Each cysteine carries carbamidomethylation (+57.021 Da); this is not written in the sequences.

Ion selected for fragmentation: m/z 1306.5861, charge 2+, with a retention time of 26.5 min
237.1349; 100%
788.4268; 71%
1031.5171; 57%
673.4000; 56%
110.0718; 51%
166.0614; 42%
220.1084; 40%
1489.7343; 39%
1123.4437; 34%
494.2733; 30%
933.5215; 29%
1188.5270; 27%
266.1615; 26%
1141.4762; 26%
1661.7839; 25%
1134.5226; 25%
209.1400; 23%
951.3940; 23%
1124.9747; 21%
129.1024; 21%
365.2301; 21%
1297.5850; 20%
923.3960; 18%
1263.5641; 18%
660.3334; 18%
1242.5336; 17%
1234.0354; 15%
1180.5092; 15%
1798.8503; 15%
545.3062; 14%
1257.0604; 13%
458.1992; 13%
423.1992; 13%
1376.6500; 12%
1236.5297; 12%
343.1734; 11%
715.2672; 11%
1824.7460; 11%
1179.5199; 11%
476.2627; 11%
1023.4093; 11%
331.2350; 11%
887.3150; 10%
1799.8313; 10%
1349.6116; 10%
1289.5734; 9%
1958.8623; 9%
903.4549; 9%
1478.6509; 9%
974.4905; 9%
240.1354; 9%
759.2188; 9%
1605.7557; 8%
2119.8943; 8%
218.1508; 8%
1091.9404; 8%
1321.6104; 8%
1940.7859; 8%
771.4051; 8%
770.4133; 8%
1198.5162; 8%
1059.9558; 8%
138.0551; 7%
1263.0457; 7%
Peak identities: y2 +AK at 218.1508 | y3 +L at 331.2350 | y6 +RAD at 673.4000 | y7 +D at 788.4268 | y8 +D at 903.4549 | y9 +A at 974.4905 | y10 +C at 1134.5226 | y11 +E at 1263.5641 | y12 +L at 1376.6500 | y13 +L at 1489.7343 | y15 +GD at 1661.7839 | y16 +H at 1798.8503 | y17 +C at 1958.8623 | y18^2+ +C at 1059.9558 | y20^2+ +KE at 1188.5270 | y21^2+ +H at 1257.0604 | b2 +VH at 237.1349 | b3 +K at 365.2301 | b4 +E at 494.2733 | b7 +CCH at 951.3940 | b9 +GD at 1123.4437 | b10 +L at 1236.5297 | b11 +L at 1349.6116 | b12 +E at 1478.6509 | b15 +CAD at 1824.7460 | b19^2+ at 1141.4762 | y1-H2O at 129.1024 | y7-H2O at 770.4133 | y7-NH3 at 771.4051 | y20-H2O^2+ at 1179.5199 | b4-H2O at 476.2627 | a2 at 209.1400 | a7 at 923.3960 | a11 at 1321.6104 | prec-H2O^2+ at 1297.5850 | int HK at 266.1615 | int DRA at 343.1734 | int HGDL at 423.1992 | int ADDR at 458.1992 | immonium H at 110.0718
Shortlist:
* VHKECCHGDLLECADDRADLAK (0.99)
Chemical formula: C105H170N34O38S3 | Explained intensity: 69% | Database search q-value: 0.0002 | Observed mass: 2611.158 Da

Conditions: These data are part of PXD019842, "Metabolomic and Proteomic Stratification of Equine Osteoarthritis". This one is from Equus caballus. Sample conditions: material: synovial fluid; extract: native (no depletion). Protease for the digest: trypsin. Instrument: Q Exactive.